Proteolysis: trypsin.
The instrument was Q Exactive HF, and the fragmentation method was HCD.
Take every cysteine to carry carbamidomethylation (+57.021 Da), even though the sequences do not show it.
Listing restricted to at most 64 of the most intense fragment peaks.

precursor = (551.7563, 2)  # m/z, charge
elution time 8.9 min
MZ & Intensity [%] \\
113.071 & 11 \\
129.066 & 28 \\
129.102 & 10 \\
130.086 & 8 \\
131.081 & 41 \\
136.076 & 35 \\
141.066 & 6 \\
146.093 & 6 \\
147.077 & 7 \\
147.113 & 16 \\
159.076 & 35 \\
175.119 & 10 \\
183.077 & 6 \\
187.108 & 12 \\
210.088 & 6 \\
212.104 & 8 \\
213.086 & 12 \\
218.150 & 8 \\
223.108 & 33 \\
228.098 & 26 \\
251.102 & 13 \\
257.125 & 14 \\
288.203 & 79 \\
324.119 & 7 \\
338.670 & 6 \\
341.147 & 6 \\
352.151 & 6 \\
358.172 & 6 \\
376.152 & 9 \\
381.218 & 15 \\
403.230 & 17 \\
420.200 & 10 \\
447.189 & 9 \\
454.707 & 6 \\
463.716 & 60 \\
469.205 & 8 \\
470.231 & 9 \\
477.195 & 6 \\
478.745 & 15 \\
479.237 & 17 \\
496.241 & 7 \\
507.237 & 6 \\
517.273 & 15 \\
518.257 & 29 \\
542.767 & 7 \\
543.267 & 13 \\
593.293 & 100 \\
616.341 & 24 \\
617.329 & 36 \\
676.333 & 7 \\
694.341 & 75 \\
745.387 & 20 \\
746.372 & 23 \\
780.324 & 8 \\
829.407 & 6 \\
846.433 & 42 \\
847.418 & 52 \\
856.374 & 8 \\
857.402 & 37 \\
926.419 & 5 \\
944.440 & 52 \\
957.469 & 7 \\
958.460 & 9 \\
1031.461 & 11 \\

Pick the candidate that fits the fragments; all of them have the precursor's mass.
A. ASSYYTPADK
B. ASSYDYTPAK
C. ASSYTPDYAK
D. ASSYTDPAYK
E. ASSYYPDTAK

The answer is ASSYTPDYAK, option C. Totals of matched b and y ions: 6 for A, 7 for B, 10 for C, 8 for D and 7 for E.

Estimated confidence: 0.99
Peaks accounted for:
  129.102 y1-H2O+
  130.086 y1-NH3+
  131.081 a2+
  136.076 Y immonium
  141.066 b2-H2O+
  147.113 y1+
  159.076 b2+
  213.086 internal PD
  218.150 y2+
  223.108 internal SY-CO
  228.098 b3-H2O+
  251.102 internal SY
  338.670 y6-H2O++
  352.151 internal SYT
  376.152 internal PDY
  381.218 y3+
  420.200 y7-H2O++
  447.189 internal PDYA
  463.716 y8-H2O++
  477.195 internal YTPD
  496.241 y4+
  507.237 y9-H2O++
  593.293 y5+
  676.333 y6-H2O+
  694.341 y6+
  857.402 y7+
  926.419 y8-H2O+
  944.440 y8+
  1031.461 y9+
Likely also present: GAQTEVNDLR, charge 2, m/z 551.78; its peaks: b2+ 129.066, y1+ 175.119, b3+ 257.125, y2+ 288.203, b4+ 358.172, y3+ 403.230, y4+ 517.273, y5+ 616.341, y6+ 745.387, y7+ 846.433